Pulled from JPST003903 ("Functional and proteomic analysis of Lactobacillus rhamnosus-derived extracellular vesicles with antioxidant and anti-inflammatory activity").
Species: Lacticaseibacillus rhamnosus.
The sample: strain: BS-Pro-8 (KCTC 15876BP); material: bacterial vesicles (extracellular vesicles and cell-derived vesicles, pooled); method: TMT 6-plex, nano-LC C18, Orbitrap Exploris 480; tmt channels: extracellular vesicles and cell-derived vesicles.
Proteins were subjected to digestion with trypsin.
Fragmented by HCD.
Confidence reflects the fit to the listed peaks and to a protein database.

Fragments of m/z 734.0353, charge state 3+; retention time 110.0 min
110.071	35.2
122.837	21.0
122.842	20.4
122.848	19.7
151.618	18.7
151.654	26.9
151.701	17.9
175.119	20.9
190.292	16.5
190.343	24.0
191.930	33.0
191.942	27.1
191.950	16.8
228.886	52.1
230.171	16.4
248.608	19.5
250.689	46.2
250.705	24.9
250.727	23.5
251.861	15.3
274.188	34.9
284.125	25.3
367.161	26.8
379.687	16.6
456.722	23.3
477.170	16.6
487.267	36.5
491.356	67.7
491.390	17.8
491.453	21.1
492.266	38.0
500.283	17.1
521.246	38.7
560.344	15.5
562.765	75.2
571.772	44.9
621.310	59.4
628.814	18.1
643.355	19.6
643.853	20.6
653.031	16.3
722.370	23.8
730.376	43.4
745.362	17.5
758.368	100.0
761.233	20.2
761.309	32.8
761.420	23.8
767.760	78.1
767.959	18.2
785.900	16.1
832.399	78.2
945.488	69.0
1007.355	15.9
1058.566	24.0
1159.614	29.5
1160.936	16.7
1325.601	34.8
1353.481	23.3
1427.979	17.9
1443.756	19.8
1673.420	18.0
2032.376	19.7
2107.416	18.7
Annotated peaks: 110.071 (immonium H) | 175.119 (y_1) | 230.171 (intact tag) | 274.188 (y_2) | 284.125 (internal PGE) | 379.687 (b_4++) | 456.722 (b_6++) | 492.266 (b_2) | 500.283 (y_4) | 521.246 (b_7++) | 562.765 (b_8-H2O++) | 571.772 (b_8++) | 621.310 (b_3) | 730.376 (a_4) | 745.362 (y_6) | 758.368 (b_4) | 832.399 (y_7) | 945.488 (y_8) | 1058.566 (y_9) | 1159.614 (y_10)
Peptide call: [+229.1629]-FDEHPGETIISNMPEVR
Assignment confidence: high
Modified residues: a TMT 6/10/11-plex tag on the N-terminus | Calculated monoisotopic mass: 2199.0833 Da | Precursor error: +0.3 ppm | Share of listed intensity explained: 42% | Bond coverage: 12 of 16 | Order not fixed by the main ion series: F1-D2, P5-G6, N12-M13, P14-E15